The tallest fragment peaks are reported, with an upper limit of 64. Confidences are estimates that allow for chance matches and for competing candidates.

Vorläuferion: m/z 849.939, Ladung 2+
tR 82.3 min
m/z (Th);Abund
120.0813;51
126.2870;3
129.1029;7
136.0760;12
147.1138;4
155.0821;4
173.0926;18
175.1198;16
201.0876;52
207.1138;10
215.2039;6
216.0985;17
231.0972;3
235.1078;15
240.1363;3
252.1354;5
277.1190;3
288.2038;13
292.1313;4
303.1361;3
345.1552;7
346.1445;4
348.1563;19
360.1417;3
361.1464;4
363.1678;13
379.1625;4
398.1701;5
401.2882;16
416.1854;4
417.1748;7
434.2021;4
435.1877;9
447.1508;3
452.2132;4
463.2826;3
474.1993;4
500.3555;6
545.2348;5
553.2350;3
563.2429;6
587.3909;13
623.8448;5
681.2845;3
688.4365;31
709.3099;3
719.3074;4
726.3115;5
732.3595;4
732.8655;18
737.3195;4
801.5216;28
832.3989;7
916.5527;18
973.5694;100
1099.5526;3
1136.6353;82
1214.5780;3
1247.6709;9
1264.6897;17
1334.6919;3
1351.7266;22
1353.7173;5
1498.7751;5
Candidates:
1. AEFSQYGDITSVILR (confidence 99%)
Explained intensity: 82%
Bond coverage: 13 of 14
Protein: Polyadenylate binding protein (Esi_0023_0153, D8LJ02)
Protein positions: 250-264
Peak identities:
120.0813: imm. F
136.0760: imm. Y
173.0926: a2
175.1198: y1
201.0876: b2
207.1138: internal-FS-CO
216.0985: internal-SQ
235.1078: internal-FS
277.1190: internal-EF
288.2038: y2
292.1313: internal-QY
345.1552: internal-FSQ-H2O
348.1563: b3
363.1678: internal-FSQ
379.1625: internal-SQY
401.2882: y3
417.1748: b4-H2O
435.1877: b4
500.3555: y4
545.2348: b5-H2O
563.2429: b5
587.3909: y5
623.8448: y11-H2O^2
688.4365: y6
726.3115: b6
801.5216: y7
916.5527: y8
973.5694: y9
1136.6353: y10
1247.6709: y11-NH3
1264.6897: y11
1334.6919: y12-NH3
1351.7266: y12

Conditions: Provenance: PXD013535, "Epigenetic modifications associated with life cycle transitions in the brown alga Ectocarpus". Taxonomy: Ectocarpus siliculosus. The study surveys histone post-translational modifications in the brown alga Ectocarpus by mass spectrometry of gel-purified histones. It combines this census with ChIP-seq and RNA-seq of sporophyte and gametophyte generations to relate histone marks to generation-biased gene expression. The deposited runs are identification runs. The sample: strain: Ec32; material: histones from isolated nuclei; extract: acid-extracted histones, SDS-PAGE gel band, protease digest. Protein cleavage by trypsin. Instrument: Q Exactive HF-X, HCD.